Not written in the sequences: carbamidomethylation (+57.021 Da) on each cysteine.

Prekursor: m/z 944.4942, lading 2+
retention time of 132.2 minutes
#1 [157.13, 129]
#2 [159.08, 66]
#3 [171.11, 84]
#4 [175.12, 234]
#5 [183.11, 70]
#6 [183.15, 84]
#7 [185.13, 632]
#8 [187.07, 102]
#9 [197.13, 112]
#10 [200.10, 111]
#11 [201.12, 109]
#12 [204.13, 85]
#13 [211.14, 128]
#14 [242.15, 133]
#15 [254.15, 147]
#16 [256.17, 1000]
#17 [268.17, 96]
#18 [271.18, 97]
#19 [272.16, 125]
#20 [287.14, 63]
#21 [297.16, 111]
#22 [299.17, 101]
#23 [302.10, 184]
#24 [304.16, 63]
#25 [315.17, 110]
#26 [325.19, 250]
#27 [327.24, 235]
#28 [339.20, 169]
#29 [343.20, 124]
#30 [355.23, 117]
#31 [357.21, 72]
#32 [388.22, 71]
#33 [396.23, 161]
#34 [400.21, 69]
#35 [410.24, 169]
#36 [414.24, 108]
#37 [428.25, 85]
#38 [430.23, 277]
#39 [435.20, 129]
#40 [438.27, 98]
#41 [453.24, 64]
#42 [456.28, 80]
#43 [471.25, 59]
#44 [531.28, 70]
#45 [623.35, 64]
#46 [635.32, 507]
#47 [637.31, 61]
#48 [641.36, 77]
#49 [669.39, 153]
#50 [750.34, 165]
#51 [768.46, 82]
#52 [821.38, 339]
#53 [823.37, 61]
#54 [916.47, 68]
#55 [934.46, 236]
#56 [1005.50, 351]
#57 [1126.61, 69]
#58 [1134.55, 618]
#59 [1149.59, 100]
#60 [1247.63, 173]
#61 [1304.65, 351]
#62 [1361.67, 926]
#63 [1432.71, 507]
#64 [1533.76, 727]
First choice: IAAVTAGGIEALADTVMER
Reliability: confident
PTMs: none
Calculated monoisotopic mass: 1886.9772 Da
Precursor error: -1.8 ppm
Explained intensity: 72%
Cleavages seen: 16 of 18
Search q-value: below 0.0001
Protein's organism: Ruegeria pomeroyi
Observed mass: 1886.974 Da
Order taken from the database: I1-A2, T15-V16
Annotated peaks:
- a2, 157.13
- internal-AD-CO, 159.08
- internal-AV, 171.11
- y1, 175.12
- internal-VT-H2O, 183.11
- b2, 185.13
- internal-AD, 187.07
- internal-VT, 201.12
- internal-AAV, 242.15
- internal-AVT-H2O, 254.15
- b3, 256.17
- internal-AVT, 272.16
- y2-NH3, 287.14
- y2, 304.16
- a4, 327.24
- internal-AAVT, 343.20
- b4, 355.23
- y3, 435.20
- b5-H2O, 438.27
- b5, 456.28
- b8-H2O, 623.35
- y5, 635.32
- b8, 641.36
- y6, 750.34
- y7, 821.38
- y8, 934.46
- y9, 1005.50
- y10, 1134.55
- y11, 1247.63
- y12, 1304.65
- y13, 1361.67
- y14, 1432.71
- y15, 1533.76
Apparently also in the isolation window: AGAVADILQAGGVTYDRISTLGMGENSPIASNLTPEGK/4 at m/z 944.23, with b3 200.10, y2 204.13, b4 299.17, y4 430.23, y5 531.28, y9 916.47, y11 1126.61

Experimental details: Species listed for the study: Alteromonas macleodii and Ruegeria pomeroyi DSS-3. Sample conditions: strain: DSS-3; material: cells; medium: glucose + acetate. Proteins were proteolysed with trypsin. The instrument used was Orbitrap Fusion.